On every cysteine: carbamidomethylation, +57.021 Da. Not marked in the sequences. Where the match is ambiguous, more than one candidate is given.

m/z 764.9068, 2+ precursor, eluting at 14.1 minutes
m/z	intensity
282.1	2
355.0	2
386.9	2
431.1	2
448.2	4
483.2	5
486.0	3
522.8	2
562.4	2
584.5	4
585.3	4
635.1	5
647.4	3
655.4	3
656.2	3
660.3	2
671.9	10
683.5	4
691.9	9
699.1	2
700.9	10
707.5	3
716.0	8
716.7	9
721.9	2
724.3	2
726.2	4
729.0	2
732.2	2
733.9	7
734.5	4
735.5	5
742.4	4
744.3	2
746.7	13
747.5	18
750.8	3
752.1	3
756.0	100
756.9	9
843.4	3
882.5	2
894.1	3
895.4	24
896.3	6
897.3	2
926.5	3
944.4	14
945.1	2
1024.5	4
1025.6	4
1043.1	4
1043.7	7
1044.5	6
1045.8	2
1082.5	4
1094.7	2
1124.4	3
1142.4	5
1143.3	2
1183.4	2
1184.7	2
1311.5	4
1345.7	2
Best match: DASLVVTTSGDHKAK
ID confidence: very high
Alternative assignments: none in contention
Calculated monoisotopic mass: 1527.7893 Da
Error: +6.4 ppm
Matched intensity: 43%
Bond coverage: 11 of 14
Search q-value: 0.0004
Taxon: Homo sapiens
Order taken from the database: S3-L4, G10-D11
Assigned peaks:
parent-H2O++: 756.0
y9: 944.4
y13++: 671.9
b14++: 691.9
y11: 1142.4
y4: 483.2
y7: 742.4
b13: 1311.5
y14++: 707.5
y8: 843.4
y9-H2O: 926.5
y6: 655.4
y7-H2O: 724.3
y11 13C: 1143.3
b12: 1183.4

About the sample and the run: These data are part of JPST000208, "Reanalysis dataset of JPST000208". In terms of species, the sample is from Homo sapiens. The sample: material: cultured cells; health: colorectal cancer; mixed cell lines: SW480 (non-metastatic) and SW620 (metastatic). Enzymatic digestion was performed using trypsin. Instrument used: LTQ Orbitrap Velos. Fragments were measured at unit resolution, so match them within 0.5 m/z.